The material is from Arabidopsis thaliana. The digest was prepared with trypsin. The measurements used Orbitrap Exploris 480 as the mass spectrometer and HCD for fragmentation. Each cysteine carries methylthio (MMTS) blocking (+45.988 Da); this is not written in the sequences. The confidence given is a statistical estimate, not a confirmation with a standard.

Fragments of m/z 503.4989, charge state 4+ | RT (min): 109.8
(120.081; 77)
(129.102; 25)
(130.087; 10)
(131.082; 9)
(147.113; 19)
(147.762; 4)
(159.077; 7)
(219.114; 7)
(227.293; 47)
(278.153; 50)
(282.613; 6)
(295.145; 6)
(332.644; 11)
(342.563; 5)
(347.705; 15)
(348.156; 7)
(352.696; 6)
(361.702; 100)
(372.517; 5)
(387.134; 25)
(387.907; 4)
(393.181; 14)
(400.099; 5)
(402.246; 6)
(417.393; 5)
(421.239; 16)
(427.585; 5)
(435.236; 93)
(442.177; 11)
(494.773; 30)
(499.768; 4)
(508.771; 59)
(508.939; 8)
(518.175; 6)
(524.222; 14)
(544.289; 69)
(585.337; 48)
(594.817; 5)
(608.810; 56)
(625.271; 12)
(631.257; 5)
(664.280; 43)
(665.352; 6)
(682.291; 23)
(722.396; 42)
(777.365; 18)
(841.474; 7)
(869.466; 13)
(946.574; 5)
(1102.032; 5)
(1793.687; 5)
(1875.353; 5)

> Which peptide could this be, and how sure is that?
RSLLDHFFAELGTMDMK
Estimated probability: 0.99

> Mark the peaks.
120.08: imm. F, 129.10: y1-H2O, 130.09: y1-NH3, 131.08: internal GT-CO, 147.11: y1, 159.08: internal GT, 219.11: internal FA, 278.15: y2, 295.15: internal FF, 332.64: y6-H2O(2+), 348.16: internal FAE, 352.70: b6-H2O(2+), 361.70: b6(2+), 393.18: y3, 435.24: b7(2+), 499.77: b8-H2O(2+), 508.77: b8(2+), 524.22: y4, 544.29: b9(2+), 585.34: b5, 608.81: b10(2+), 625.27: y5, 664.28: y6-H2O, 665.35: b11(2+), 682.29: y6, 722.40: b6, 777.37: y7-H2O, 841.47: a7, 869.47: b7

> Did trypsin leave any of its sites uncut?
Yes, 1; the enzyme did not cut after R1.

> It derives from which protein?
Phragmoplastin DRP1A (DRP1A, P42697), residues 554 to 570 (other genes whose proteins hold it: 1).

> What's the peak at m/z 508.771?
m/z 508.771 represents b8(2+), namely the first 8 residues (RSLLDHFF), charge 2+.